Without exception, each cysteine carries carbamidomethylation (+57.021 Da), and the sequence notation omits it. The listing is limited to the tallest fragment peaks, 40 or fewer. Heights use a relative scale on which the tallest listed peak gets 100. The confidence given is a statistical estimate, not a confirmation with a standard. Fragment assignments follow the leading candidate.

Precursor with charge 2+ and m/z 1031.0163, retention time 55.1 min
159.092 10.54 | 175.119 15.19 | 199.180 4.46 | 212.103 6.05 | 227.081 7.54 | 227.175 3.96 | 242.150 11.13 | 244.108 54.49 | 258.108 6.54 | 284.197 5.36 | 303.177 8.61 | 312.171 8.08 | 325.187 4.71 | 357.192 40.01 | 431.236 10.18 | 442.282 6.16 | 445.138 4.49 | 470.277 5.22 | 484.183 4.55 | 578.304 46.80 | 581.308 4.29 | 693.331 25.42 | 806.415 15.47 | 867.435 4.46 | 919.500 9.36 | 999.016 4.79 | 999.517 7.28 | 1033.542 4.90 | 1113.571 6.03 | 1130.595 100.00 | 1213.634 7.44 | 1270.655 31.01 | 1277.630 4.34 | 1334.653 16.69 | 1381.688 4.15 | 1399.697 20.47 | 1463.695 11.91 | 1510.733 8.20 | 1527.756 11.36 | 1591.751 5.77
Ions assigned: {"y1 +R": 175.119, "y2 +Q": 303.177, "y3 +Q": 431.236, "y4 +F": 578.304, "y5 +D": 693.331, "y6 +L": 806.415, "y7 +L": 919.500, "y8 +N": 1033.542, "y9 +P": 1130.595, "y10 +M[Oxidation]": 1277.630, "y11 +G": 1334.653, "y12 +E": 1463.695, "y13 +Q": 1591.751, "b2 +WG": 244.108, "b3 +L": 357.192, "b4 +L": 470.277, "y9-NH3": 1113.571, "y10-CH4SO": 1213.634, "y11-CH4SO": 1270.655, "y12-CH4SO": 1399.697, "y13-CH4SO": 1527.756, "b5-NH3": 581.308, "b8-CH4SO": 867.435, "a4": 442.282, "prec-CH4SO^2+": 999.016, "int(LL-CO)": 199.180, "int(PN)": 212.103, "int(LL)": 227.175, "int(LQ)": 242.150, "int(QE)": 258.108, "int(GLL)": 284.197, "int(PNL)": 325.187, "imm W": 159.092, "prec-CH4SO^2+ isotope": 999.517}
Call: WGLLQEGM[Oxidation]PNLLDFQQR
Est. probability: 99%
Formula: C92H141N25O27S; Error: +1.5 ppm; Explained intensity: 93%; Bond coverage: 15 of 16; Neutral mass: 2060.018 Da; Stretches of unproven order: W1-G2

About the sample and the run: Origin (species): Aliivibrio salmonicida LFI1238. The sample: strain: LFI1238; medium: minimal medium with 1% beta-chitin as sole carbon source; time: mid-exponential phase. Digestion enzyme: trypsin. For these measurements the instrument was Q Exactive and fragmentation was done by HCD.